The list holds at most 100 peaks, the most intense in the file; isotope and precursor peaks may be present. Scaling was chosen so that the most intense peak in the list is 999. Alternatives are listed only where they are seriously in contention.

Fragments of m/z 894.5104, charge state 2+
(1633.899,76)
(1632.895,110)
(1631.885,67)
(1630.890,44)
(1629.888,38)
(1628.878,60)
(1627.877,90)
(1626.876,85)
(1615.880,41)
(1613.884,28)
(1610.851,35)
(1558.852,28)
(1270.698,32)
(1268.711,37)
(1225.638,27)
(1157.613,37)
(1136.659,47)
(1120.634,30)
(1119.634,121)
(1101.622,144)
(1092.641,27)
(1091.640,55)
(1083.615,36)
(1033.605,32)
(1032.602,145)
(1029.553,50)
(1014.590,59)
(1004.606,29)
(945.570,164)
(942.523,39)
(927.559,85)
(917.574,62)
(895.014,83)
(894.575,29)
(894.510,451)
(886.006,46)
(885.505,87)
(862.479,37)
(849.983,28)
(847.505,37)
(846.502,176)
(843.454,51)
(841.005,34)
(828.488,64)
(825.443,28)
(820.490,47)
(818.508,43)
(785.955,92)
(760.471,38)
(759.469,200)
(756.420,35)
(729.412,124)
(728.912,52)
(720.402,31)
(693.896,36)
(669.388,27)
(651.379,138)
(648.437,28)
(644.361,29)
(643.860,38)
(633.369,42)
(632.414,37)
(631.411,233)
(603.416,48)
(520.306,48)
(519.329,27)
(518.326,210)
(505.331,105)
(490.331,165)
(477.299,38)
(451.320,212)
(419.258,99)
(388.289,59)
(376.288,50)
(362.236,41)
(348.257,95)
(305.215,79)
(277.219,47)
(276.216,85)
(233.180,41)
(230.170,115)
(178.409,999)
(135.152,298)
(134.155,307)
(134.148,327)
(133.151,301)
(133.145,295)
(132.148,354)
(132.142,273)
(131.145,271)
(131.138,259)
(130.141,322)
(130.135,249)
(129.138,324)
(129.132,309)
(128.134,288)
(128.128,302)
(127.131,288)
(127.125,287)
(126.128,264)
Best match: [TMTpro]-GGVIQSVSSW[Dioxidation]K[TMTpro] [0.90]
Molecular formula: C67[13C]14H132N16[15N]4O24 | Calculated monoisotopic mass: 1787.0074 Da | Error: -0.7 ppm | Share of listed intensity explained: 74% | Cleavages seen: 10 of 10 | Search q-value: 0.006 | Source protein: Protein ARK2N (ARK2N, Q96B23) | Protein positions: 348-358 | Organism: Homo sapiens | Observed mass: 1787.006 Da | Order taken from the database: none
Peaks accounted for:
126.128 → reporter ion
127.125 → reporter ion
127.131 → reporter ion
128.128 → reporter ion
128.134 → reporter ion
129.132 → reporter ion
129.138 → reporter ion
130.135 → reporter ion
130.141 → reporter ion
131.138 → reporter ion
131.145 → reporter ion
132.142 → reporter ion
132.148 → reporter ion
133.145 → reporter ion
133.151 → reporter ion
134.148 → reporter ion
134.155 → reporter ion
135.152 → reporter ion
305.215 → whole tag
362.236 → b1
419.258 → b2
451.320 → y1
490.331 → a3
518.326 → b3
519.329 → b3 isotope
603.416 → a4
631.411 → b4
632.414 → b4 isotope
651.379 → y2-H2O
669.388 → y2
756.420 → y3
759.469 → b5
760.471 → b5 isotope
818.508 → a6
825.443 → y4-H2O
828.488 → b6-H2O
843.454 → y4
846.502 → b6
847.505 → b6 isotope
885.505 → precursor-H2O^2+
886.006 → precursor-H2O^2+ isotope
894.510 → precursor^2+
895.014 → precursor^2+ isotope
917.574 → a7
927.559 → b7-H2O
942.523 → y5
945.570 → b7
1004.606 → a8
1014.590 → b8-H2O
1029.553 → y6
1032.602 → b8
1033.605 → b8 isotope
1091.640 → a9
1092.641 → a9 isotope
1101.622 → b9-H2O
1119.634 → b9
1120.634 → b9 isotope
1157.613 → y7
1270.698 → y8

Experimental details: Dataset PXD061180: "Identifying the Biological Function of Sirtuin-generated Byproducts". The sample was taken from Homo sapiens. Recorded for this sample: strain: HCT116; material: cell lysate; extract: soluble fraction after 48-58 °C heat gradient; multiplexed treatments: water control, O-acetyl-ADP-ribose, ADP-ribose, nicotinamide, NAD, AMP (1 mM each). Enzyme: trypsin. MS/MS on Orbitrap Fusion Lumos, fragmentation by HCD.